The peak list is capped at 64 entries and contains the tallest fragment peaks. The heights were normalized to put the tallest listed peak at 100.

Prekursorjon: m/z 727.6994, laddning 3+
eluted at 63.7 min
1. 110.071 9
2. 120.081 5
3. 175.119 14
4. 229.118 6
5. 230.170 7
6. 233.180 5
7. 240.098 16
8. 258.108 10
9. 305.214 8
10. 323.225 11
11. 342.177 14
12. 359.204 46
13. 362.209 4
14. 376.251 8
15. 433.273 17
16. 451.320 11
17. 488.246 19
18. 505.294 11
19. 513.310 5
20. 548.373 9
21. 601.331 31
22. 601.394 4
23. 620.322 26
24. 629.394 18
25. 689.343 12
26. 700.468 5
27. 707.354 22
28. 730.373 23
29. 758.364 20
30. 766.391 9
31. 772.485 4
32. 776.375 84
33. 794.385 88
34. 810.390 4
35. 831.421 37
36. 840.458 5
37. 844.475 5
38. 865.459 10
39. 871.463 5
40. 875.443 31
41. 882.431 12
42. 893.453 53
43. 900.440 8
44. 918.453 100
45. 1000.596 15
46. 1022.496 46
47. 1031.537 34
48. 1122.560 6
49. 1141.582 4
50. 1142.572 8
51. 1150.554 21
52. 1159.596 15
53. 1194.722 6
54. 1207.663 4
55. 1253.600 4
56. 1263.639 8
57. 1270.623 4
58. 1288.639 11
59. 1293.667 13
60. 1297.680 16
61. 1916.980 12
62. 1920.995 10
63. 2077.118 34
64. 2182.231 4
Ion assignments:
175.119 y(1)
359.204 y(3)
488.246 y(4)
601.331 y(5)
730.373 y(6)
831.421 y(7)
918.453 y(8)
1031.537 y(9)
1159.596 y(10)
1288.639 y(11)
376.251 b(1)
505.294 b(2)
620.322 b(3)
707.354 b(4)
794.385 b(5)
893.453 b(6)
1022.496 b(7)
1150.554 b(8)
1263.639 b(9)
342.177 y(3)-NH3
900.440 y(8)-H2O
1141.582 y(10)-H2O
1142.572 y(10)-NH3
1270.623 y(11)-H2O
689.343 b(4)-H2O
776.375 b(5)-H2O
875.443 b(6)-H2O
766.391 a(5)
865.459 a(6)
1122.560 a(8)
229.118 int VE
240.098 int EQ-H2O
258.108 int EQ
305.214 tag ion
Shortlist:
#1 [TMTpro]-AEDSSVEQLSTEIEPSR - high, 99%
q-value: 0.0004 | Taxon: Rattus norvegicus | Measured neutral mass: 2180.076 Da | Order not fixed by the main ion series: P15-S16

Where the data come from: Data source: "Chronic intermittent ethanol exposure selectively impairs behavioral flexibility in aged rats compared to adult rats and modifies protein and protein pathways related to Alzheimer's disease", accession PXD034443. Taxon: Rattus norvegicus. Sample conditions: material: hippocampus; time: aged (70 weeks old at start); tmt mix: ethanol gavage and water gavage rats; fraction: 2. The peptides come from proteins digested with trypsin. Measured on Q Exactive HF.